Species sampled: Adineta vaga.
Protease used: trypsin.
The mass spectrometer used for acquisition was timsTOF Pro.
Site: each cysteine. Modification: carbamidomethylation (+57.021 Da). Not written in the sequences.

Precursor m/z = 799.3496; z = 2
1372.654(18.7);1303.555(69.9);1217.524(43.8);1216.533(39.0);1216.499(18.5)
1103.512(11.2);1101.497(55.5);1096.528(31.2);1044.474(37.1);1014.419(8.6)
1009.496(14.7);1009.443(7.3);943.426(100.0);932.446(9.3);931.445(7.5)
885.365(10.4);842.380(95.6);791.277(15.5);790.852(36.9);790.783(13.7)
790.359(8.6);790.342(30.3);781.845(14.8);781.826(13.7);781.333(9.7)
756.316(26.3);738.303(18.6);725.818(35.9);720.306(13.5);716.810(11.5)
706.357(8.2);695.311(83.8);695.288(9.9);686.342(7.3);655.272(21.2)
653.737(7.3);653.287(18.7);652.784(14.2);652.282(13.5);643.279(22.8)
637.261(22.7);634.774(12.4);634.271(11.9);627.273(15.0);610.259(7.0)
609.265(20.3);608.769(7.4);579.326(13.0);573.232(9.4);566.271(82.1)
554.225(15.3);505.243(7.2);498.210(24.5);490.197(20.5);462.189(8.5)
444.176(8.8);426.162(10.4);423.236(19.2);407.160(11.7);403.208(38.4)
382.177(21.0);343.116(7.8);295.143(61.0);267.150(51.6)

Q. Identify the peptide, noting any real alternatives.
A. FFSDGTTFEYNGGR (confident, 99%)

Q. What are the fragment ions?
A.
a2	267.15
b2	295.14
b3	382.18
y4	403.21
b5	554.23
y5	566.27
y11++	608.77
a6	627.27
b6-H2O	637.26
y12-H2O++	643.28
y12++	652.28
y12++ M+1	652.78
y12++ M+2	653.29
b6	655.27
y6	695.31
y13-H2O++	716.81
y13++	725.82
b7-H2O	738.30
b7	756.32
prec-H2O++	790.34
y7	842.38
y8	943.43
b9-H2O	1014.42
y9	1044.47
y10	1101.50
y11	1216.53
y12	1303.56

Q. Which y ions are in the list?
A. y4, y5, y6, y7, y8, y9, y10, y11, y12 and y13.